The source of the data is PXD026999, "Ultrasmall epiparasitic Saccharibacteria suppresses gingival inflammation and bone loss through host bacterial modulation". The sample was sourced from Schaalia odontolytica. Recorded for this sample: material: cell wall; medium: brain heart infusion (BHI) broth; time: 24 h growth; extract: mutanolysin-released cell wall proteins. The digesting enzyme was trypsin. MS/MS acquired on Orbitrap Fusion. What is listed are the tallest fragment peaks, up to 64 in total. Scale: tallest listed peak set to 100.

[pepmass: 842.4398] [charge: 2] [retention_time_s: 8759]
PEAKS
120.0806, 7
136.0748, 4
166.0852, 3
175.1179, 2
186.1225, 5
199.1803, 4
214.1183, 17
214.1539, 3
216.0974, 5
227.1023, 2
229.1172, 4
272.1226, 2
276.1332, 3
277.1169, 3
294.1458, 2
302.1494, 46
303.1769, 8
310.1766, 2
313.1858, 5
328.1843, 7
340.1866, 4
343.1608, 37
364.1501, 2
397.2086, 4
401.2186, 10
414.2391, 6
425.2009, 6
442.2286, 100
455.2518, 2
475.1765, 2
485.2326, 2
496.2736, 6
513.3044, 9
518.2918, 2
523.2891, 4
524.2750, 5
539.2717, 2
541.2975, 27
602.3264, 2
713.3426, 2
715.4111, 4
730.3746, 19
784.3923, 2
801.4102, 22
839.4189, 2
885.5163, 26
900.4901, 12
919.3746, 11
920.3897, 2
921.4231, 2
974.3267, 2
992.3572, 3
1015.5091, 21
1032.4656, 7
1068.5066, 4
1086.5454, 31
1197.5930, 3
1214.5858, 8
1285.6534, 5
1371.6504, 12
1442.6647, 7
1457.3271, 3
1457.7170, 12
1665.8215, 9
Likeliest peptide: ILGDAQADVAPDETIR
Probability correct: 0.90
Not ruled out: nothing close
Formula: C71H118N20O27
Monoisotopic mass: 1682.8475 Da
Error: +10.4 ppm
Intensity explained: 39%
Stretches of unproven order: I1-D4, P11-D12, E13-I15
Interpreted peaks: {"175.1179": "y1", "199.1803": "a2", "442.2286": "y8-NH3(2+)", "518.2918": "y4", "713.3426": "y6-NH3", "730.3746": "y6", "784.3923": "b8", "801.4102": "y7", "900.4901": "y8", "1015.5091": "y9", "1086.5454": "y10", "1197.5930": "y11-NH3", "1214.5858": "y11", "1285.6534": "y12"}